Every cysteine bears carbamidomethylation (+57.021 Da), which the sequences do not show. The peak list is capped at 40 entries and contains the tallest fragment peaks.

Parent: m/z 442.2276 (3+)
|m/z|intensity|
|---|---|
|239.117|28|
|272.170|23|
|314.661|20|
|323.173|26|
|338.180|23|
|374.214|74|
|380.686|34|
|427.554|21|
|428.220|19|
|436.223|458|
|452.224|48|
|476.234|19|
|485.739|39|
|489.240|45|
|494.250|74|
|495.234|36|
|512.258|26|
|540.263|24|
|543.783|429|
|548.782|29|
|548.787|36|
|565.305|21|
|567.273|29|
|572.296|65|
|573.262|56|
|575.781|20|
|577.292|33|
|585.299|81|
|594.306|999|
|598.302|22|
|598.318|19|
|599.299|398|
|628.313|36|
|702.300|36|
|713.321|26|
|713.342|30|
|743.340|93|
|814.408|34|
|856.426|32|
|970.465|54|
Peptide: HTVNIDRDQAR
Assignment confidence: secure
Alternative assignments: none
Mods: none
Formula: C53H89N21O19
Monoisotopic mass: 1323.6644 Da
Precursor mass error: -2.6 ppm
Explained intensity: 75%
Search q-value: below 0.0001
Order taken from the database: none
Fragment annotation: 374.214 is y3+, 489.240 is y4+, 323.173 is y5++, 380.686 is y6++, 494.250 is y8++, 543.783 is y9++, 594.306 is y10++, 338.180 is b3+, 452.224 is b4+, 565.305 is b5+, 476.234 is b8++, 540.263 is b9++, 575.781 is b10++, 628.313 is y5-NH3+, 314.661 is y5-NH3++, 743.340 is y6-NH3+, 856.426 is y7-NH3+, 428.220 is y7-H2O++, 970.465 is y8-NH3+, 485.739 is y8-NH3++, 585.299 is y10-H2O++, 567.273 is b10-NH3++, 436.223 is precursor-H2O+++

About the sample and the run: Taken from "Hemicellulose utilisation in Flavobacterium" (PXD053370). Taxonomy: Flavobacterium sp. F52. Conditions of this sample: material: whole cells; medium: minimal A medium with glucose. Proteins were subjected to digestion with trypsin. MS instrument: Orbitrap Fusion.